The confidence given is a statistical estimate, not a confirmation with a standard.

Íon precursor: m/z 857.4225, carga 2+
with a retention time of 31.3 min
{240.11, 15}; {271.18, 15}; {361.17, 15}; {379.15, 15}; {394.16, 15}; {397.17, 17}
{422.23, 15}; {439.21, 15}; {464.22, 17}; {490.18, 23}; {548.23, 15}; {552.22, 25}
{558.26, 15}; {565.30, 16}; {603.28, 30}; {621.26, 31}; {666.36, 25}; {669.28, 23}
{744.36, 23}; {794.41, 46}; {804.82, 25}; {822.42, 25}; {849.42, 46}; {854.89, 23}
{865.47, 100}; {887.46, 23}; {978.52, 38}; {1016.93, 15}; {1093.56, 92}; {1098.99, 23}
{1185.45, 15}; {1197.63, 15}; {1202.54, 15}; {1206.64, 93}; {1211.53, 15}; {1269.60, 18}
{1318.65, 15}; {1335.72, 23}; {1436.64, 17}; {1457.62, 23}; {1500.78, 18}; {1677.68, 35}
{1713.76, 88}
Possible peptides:
* GGYTELDLAQTNYLR (near certain)
PTMs: none; Molecular formula: C75H116N20O26; Theoretical neutral mass: 1712.8370 Da; Mass error: -3.8 ppm; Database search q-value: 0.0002; Measured neutral mass: 1712.830 Da; Order not fixed by the main ion series: G1-T4, N12-R15
Interpreted peaks: y2-NH3 at 271.18, b4 at 379.15, int YTE at 394.16, b5-H2O at 490.18, y4 at 565.30, b6-H2O at 603.28, b6 at 621.26, y5 at 666.36, y6 at 794.41, b8 at 849.42, y7 at 865.47, y8 at 978.52, y9 at 1093.56, y10 at 1206.64, y11-NH3 at 1318.65, y11 at 1335.72

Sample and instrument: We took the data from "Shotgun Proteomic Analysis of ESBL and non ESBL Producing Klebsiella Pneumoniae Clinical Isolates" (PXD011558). Origin (species): Klebsiella pneumoniae subsp. pneumoniae KP5-1. Cleaved with trypsin. Source instrument: TripleTOF 5600.